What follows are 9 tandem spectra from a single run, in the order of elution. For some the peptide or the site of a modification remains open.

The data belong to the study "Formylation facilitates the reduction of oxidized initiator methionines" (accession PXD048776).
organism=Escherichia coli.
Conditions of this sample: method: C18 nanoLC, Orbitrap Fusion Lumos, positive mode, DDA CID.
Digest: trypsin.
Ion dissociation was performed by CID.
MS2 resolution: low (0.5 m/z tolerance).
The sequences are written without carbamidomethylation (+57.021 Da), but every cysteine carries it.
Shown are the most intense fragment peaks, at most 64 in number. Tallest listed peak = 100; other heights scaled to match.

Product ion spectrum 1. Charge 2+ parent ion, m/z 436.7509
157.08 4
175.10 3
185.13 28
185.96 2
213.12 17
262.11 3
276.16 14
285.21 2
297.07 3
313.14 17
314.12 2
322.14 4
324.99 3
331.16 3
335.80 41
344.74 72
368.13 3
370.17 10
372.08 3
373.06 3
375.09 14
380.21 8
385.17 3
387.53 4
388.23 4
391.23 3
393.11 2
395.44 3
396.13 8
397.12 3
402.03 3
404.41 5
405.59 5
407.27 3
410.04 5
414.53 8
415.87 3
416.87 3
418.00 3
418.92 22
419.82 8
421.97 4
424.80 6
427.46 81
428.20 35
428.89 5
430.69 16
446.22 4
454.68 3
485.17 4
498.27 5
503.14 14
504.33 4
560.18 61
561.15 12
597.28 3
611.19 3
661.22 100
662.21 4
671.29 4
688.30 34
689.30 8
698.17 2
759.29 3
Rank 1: LAQGGAVTR
Probability correct: 99%
Formula: C36H65N13O12; Observed mass: 871.487 Da; Order not fixed by the main ion series: none
Fragment assignments:
| m/z | ion |
|---|---|
| 175.10 | y1 |
| 276.16 | y2 |
| 375.09 | y3 |
| 446.22 | y4 |
| 503.14 | y5 |
| 560.18 | y6 |
| 688.30 | y7 |
| 344.74 | y7²⁺ |
| 759.29 | y8 |
| 380.21 | y8²⁺ |
| 185.13 | b2 |
| 313.14 | b3 |
| 370.17 | b4 |
| 498.27 | b6 |
| 597.28 | b7 |
| 671.29 | y7-NH3 |
| 335.80 | y7-H2O²⁺ |
| 285.21 | a3 |
| 427.46 | parent-H2O²⁺ |
| 504.33 | y5 iso1 |
| 561.15 | y6 iso1 |
| 689.30 | y7 iso1 |

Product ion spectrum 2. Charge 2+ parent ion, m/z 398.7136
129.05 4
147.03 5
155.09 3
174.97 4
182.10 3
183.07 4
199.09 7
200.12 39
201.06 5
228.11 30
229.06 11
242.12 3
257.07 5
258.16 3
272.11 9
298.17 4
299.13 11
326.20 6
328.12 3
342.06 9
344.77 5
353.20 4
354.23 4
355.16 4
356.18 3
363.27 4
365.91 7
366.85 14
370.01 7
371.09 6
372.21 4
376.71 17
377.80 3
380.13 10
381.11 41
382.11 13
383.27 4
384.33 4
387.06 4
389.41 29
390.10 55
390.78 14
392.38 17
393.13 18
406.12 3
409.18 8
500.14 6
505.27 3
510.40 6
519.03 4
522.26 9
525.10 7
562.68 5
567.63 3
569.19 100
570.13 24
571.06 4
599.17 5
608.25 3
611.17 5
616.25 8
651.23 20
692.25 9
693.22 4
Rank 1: NIYGTTK
Probability correct: 75%
Observed mass: 795.413 Da
Fragment assignments:
| m/z | ion |
|---|---|
| 147.03 | y1 |
| 406.12 | y4 |
| 569.19 | y5 |
| 228.11 | b2 |
| 129.05 | y1-H2O |
| 200.12 | a2 |
| 363.27 | a3 |
| 390.10 | parent-H2O²⁺ |
| 570.13 | y5 iso1 |

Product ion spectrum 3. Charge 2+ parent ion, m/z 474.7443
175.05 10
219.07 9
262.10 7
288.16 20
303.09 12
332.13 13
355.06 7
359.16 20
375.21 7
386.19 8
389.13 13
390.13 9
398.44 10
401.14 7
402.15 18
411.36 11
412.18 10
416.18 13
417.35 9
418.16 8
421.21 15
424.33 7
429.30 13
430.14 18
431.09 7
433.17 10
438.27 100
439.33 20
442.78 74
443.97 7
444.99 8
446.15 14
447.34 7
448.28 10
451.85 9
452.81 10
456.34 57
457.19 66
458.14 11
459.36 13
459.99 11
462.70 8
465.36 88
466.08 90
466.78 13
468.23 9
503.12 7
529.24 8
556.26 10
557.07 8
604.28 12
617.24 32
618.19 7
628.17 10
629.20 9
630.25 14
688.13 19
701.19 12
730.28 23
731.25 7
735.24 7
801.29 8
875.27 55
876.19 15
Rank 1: M(+15.99)ALNLQDK
Probability correct: 90%
Formula: C39H69N11O14S; Observed mass: 947.474 Da; Order not fixed by the main ion series: L5-Q6, D7-K8
Fragment assignments:
| m/z | ion |
|---|---|
| 262.10 | y2 |
| 503.12 | y4 |
| 617.24 | y5 |
| 730.28 | y6 |
| 801.29 | y7 |
| 401.14 | y7²⁺ |
| 219.07 | b2 |
| 332.13 | b3 |
| 446.15 | b4 |
| 466.08 | parent-H2O²⁺ |
| 618.19 | y5 iso1 |
| 731.25 | y6 iso1 |

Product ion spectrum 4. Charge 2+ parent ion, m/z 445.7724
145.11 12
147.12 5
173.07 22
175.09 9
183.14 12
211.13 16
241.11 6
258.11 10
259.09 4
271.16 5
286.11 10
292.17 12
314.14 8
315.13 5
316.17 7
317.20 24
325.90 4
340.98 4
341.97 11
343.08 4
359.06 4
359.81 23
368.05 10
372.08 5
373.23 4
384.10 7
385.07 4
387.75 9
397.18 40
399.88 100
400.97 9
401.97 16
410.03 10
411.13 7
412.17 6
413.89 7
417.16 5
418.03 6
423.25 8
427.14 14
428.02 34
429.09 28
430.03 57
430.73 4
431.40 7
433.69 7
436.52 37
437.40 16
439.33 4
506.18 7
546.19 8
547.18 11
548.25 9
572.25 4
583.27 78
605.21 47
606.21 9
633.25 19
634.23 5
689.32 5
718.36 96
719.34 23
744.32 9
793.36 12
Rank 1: TAIVM(+15.99)VLK
Probability correct: 95%
Formula: C40H75N9O11S; Observed mass: 889.530 Da; Order not fixed by the main ion series: T1-A2, V6-L7
Fragment assignments:
| m/z | ion |
|---|---|
| 147.12 | y1 |
| 359.06 | y3 |
| 506.18 | y4 |
| 605.21 | y5 |
| 718.36 | y6 |
| 359.81 | y6²⁺ |
| 173.07 | b2 |
| 286.11 | b3 |
| 744.32 | b7 |
| 145.11 | a2 |
| 258.11 | a3 |
| 436.52 | parent-H2O²⁺ |
| 606.21 | y5 iso1 |
| 719.34 | y6 iso1 |

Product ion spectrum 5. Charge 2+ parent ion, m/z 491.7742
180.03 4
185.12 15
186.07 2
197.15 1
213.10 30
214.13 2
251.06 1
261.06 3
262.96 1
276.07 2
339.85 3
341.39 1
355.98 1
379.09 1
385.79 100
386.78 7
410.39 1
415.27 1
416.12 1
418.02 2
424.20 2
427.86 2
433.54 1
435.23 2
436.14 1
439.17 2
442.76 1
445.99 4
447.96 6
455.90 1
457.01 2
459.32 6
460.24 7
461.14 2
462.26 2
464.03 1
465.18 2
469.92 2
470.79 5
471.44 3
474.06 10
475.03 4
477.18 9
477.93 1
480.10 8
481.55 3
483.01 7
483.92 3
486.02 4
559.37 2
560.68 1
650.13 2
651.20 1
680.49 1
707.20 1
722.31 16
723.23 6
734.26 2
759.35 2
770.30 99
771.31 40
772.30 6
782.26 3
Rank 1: LM(+15.99)YVALTR
Probability correct: 90%
Formula: C44H75N11O12S; Observed mass: 981.534 Da; Order not fixed by the main ion series: L1-M2, A5-R8
Fragment assignments:
| m/z | ion |
|---|---|
| 460.24 | y4 |
| 559.37 | y5 |
| 722.31 | y6 |
| 261.06 | b2 |
| 461.14 | y4 iso1 |
| 723.23 | y6 iso1 |

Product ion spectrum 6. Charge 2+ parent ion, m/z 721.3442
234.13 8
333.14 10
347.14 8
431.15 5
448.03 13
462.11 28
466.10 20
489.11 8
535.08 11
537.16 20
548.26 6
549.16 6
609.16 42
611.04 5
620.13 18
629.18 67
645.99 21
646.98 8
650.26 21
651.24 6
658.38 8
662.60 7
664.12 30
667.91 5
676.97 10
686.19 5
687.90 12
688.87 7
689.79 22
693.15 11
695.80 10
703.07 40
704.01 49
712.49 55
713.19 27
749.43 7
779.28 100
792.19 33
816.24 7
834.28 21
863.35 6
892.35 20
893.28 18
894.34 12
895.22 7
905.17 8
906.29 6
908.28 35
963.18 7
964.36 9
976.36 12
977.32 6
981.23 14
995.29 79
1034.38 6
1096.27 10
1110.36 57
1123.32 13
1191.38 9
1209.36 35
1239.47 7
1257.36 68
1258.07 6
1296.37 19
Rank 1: (-17.03)-QHNDTNVLAFGSR
Probability correct: 90%
Formula: C61H92N20O21; Observed mass: 1440.674 Da; Order not fixed by the main ion series: Q1-D4, G11-R13
Fragment assignments:
| m/z | ion |
|---|---|
| 466.10 | y4 |
| 537.16 | y5 |
| 650.26 | y6 |
| 749.43 | y7 |
| 863.35 | y8 |
| 964.36 | y9 |
| 693.15 | b6 |
| 347.14 | b6²⁺ |
| 792.19 | b7 |
| 905.17 | b8 |
| 976.36 | b9 |
| 1123.32 | b10 |
| 448.03 | y4-H2O |
| 1239.47 | a12 |
| 712.49 | parent-H2O²⁺ |
| 651.24 | y6 iso1 |
| 977.32 | b9 iso1 |

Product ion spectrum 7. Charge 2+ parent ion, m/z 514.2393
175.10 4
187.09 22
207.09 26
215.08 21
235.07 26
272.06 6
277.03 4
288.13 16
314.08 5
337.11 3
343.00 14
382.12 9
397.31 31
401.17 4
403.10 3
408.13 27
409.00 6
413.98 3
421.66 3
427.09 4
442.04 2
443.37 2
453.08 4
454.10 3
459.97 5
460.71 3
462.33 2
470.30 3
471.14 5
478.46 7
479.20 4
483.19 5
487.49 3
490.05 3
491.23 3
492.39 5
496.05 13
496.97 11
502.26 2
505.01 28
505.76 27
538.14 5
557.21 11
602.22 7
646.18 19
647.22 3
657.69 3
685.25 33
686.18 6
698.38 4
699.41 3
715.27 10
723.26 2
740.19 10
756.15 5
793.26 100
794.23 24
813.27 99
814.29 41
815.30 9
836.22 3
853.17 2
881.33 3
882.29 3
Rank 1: DVGAFEFDK
Probability correct: 98%
Formula: C47H66N10O16; Observed mass: 1026.464 Da; Order not fixed by the main ion series: D1-V2, E6-D8
Fragment assignments:
| m/z | ion |
|---|---|
| 538.14 | y4 |
| 685.25 | y5 |
| 756.15 | y6 |
| 813.27 | y7 |
| 215.08 | b2 |
| 272.06 | b3 |
| 343.00 | b4 |
| 490.05 | b5 |
| 881.33 | b8 |
| 187.09 | a2 |
| 505.01 | parent-H2O²⁺ |
| 686.18 | y5 iso1 |
| 814.29 | y7 iso1 |

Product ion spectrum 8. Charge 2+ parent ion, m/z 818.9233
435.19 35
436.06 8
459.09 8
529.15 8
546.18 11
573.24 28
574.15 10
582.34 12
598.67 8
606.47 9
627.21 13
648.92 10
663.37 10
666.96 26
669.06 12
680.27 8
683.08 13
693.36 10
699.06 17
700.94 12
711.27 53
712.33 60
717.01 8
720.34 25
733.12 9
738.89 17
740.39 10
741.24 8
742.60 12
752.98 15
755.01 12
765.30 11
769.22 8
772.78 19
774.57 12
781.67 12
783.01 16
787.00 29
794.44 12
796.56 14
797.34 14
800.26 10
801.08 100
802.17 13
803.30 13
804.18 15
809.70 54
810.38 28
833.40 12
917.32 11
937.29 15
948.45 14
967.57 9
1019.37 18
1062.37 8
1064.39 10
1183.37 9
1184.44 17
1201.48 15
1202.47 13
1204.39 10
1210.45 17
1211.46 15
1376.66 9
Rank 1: LM(+15.99)ATNAADIFGLQQK
Probability correct: 99%
Formula: C71H117N19O23S; Observed mass: 1635.832 Da; Order not fixed by the main ion series: L1-M2, A3-A6, G11-K15
Fragment assignments:
| m/z | ion |
|---|---|
| 573.24 | y5 |
| 720.34 | y6 |
| 833.40 | y7 |
| 948.45 | y8 |
| 1019.37 | y9 |
| 1376.66 | y13 |
| 804.18 | b8 |
| 917.32 | b9 |
| 1064.39 | b10 |
| 529.15 | b5-H2O |
| 809.70 | parent-H2O²⁺ |
| 574.15 | y5 iso1 |

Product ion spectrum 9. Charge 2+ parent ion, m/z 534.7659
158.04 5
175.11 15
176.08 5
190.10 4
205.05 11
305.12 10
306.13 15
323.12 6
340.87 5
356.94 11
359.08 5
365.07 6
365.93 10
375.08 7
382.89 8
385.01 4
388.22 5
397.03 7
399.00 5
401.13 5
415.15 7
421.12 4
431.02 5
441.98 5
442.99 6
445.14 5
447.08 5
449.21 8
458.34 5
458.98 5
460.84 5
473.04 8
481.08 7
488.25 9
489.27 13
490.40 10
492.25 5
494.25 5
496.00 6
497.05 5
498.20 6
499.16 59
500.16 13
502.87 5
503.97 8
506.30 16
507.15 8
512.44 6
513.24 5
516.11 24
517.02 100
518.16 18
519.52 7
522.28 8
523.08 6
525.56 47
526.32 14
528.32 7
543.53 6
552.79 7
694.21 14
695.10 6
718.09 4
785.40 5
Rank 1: no peptide assigned
Observed mass: 1067.517 Da